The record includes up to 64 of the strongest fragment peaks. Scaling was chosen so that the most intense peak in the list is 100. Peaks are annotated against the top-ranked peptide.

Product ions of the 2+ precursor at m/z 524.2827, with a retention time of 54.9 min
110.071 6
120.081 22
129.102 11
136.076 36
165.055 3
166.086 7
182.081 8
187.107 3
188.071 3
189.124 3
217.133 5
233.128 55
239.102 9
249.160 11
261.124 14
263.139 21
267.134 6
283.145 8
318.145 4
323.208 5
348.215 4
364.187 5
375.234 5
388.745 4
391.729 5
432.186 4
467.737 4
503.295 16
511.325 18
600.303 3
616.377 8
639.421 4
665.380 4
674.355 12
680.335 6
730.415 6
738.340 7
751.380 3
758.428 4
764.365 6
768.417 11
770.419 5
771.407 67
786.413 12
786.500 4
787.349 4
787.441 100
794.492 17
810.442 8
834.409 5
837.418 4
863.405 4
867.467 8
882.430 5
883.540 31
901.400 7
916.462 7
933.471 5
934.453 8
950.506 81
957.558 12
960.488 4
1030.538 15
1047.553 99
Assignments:
mz,ion
375.234,y3 +SRL
503.295,y4 +Q
616.377,y5 +I
730.415,y6 +N
787.441,y7 +G
950.506,y8 +Y
261.124,b2 +PY
318.145,b3 +G
432.186,b4 +N
916.462,b8
770.419,y7-17
933.471,y8-17
233.128,a2
1047.553,p
136.076,imm Y
Best candidate: PYGNIQSRL, 99%
Chemical formula: C46H74N14O14 | Monoisotopic mass: 1046.5509 Da | Error: -0.0 ppm | Intensity explained: 50% | Cleavages seen: 7 of 8 | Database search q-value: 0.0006 | Source protein: Polypeptide N-acetylgalactosaminyltransferase 2 (GALNT2, Q10471) | Organism: Homo sapiens | Order not shown by the fragments: S7-R8

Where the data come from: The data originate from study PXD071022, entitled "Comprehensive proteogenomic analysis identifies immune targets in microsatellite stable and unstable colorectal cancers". Taxonomy: Homo sapiens. Recorded for this sample: material: primary tumor tissue (colon); clinical group: colorectal adenocarcinoma; extract: HLA class I peptides (W6/32 immunoprecipitation). Proteolytic digestion was not part of the sample preparation. Instrument: Orbitrap Ascend.